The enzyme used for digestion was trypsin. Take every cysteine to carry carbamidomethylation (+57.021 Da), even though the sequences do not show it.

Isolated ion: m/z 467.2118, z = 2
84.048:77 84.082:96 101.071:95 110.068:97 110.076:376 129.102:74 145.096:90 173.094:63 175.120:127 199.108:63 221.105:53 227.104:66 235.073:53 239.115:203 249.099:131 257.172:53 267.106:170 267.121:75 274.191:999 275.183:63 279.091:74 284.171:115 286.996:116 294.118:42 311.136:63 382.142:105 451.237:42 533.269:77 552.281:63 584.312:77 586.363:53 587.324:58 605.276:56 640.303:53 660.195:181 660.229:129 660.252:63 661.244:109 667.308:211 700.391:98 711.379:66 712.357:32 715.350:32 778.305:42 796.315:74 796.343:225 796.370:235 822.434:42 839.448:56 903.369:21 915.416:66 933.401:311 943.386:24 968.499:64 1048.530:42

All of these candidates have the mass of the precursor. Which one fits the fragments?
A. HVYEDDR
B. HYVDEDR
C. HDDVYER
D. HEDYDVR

Selected: D, HEDYDVR. Match counts for b and y ions: 2 for A, 2 for B, 2 for C and 8 for D.

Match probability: 99%
Ion assignments: 175.120 (y1 +R), 274.191 (y2 +V), 552.281 (y4 +YD), 667.308 (y5 +D), 796.343 (y6 +E), 267.106 (b2 +HE), 382.142 (b3 +D), 660.229 (b5 +YD), 249.099 (b2-H2O), 110.076 (a1), 239.115 (a2), 933.401 (parent), 84.048 (imm E-H2O), 661.244 (b5 isotope)